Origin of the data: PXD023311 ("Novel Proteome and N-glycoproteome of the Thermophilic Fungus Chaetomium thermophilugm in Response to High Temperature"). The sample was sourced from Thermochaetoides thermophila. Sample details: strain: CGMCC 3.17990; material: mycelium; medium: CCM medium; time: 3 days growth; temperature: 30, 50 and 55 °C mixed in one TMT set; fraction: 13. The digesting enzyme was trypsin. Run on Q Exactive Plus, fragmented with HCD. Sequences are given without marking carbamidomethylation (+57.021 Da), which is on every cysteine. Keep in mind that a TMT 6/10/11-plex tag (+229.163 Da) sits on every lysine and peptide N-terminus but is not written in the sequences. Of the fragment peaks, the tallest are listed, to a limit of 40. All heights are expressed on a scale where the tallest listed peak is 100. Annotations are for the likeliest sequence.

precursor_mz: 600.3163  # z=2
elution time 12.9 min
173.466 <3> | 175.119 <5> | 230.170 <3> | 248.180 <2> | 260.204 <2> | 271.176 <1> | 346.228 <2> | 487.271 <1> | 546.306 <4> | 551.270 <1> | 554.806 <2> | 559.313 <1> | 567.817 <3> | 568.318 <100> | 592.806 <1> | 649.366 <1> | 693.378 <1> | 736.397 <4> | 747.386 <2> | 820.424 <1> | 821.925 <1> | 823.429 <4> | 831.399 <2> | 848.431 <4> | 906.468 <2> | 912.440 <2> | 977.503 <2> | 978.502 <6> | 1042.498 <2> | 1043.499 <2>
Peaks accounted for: 175.119 is y1 +R | 649.366 is y5 | 736.397 is y6 +S | 823.429 is y7 +S | 551.270 is b3 +M(ox)SS | 912.440 is b6 +PYT | 271.176 is y2-17 | 487.271 is b3-64 | 747.386 is b5-64 | 848.431 is b6-64 | 568.318 is p-64^2 | 230.170 is tag ion
Peptide: M(ox)SSPYTIR
Confidence in the match: 0.90
Formula: C49[13C]4H87N12[15N]O16S | Theoretical neutral mass: 1198.6219 Da | Precursor error: -3.2 ppm | Share of listed intensity explained: 76% | Cleavages seen: 5 of 7 | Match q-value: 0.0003 | Protein: Inorganic pyrophosphatase (CTHT_0054290, G0SBP3) | Position in protein: 97-104 | Taxon: Chaetomium thermophilum | Order taken from the database: P4-T6